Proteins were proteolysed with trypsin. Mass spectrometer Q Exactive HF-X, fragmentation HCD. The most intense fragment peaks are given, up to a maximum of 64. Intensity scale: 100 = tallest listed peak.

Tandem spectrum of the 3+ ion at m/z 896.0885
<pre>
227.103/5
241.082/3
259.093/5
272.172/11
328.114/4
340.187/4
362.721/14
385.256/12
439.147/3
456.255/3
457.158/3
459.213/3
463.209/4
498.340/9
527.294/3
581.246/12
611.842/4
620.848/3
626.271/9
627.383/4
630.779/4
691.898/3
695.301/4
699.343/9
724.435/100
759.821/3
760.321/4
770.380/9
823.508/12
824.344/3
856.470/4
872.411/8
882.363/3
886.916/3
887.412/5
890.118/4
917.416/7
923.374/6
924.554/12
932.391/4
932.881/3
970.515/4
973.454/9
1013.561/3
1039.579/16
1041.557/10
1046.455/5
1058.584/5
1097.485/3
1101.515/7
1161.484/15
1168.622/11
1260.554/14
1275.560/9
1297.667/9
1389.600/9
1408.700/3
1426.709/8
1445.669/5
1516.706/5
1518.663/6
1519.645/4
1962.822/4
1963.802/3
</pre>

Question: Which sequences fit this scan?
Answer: LRGEAGDAM[Oxidation]EDVEEEDTVPEILPR (prob. 0.99)

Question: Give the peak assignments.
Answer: y2 272.17; y3 385.26; y4 498.34; y5 627.38; y6 724.44; y6^2+ 362.72; y7 823.51; y8 924.55; y9 1039.58; y10 1168.62; y11 1297.67; y12 1426.71; b4 456.26; b5 527.29; b7 699.34; b8 770.38; b9 917.42; b9^2+ 459.21; b10 1046.46; b11 1161.48; b11^2+ 581.25; b12 1260.55; b12^2+ 630.78; b13 1389.60; b13^2+ 695.30; b14^2+ 759.82; b15^2+ 824.34; b18 1962.82; y12-H2O 1408.70; b11-CH4SO 1097.49; b17-H2O^2+ 923.37; PE internal 227.10; EE-H2O internal 241.08; EE internal 259.09; PEI internal 340.19; b14^2+ 13C 760.32

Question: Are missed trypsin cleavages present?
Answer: Cleavage was missed after R2, for a total of 1.

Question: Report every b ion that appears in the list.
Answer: b4, b5, b7, b8, b9, b10, b11, b12, b13, b14, b15 and b18.

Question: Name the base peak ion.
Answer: The peak at m/z 724.435 comes from y6, that is, the last 6 residues (PEILPR), charge 1+.

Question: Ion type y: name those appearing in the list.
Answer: y2, y3, y4, y5, y6, y7, y8, y9, y10, y11 and y12.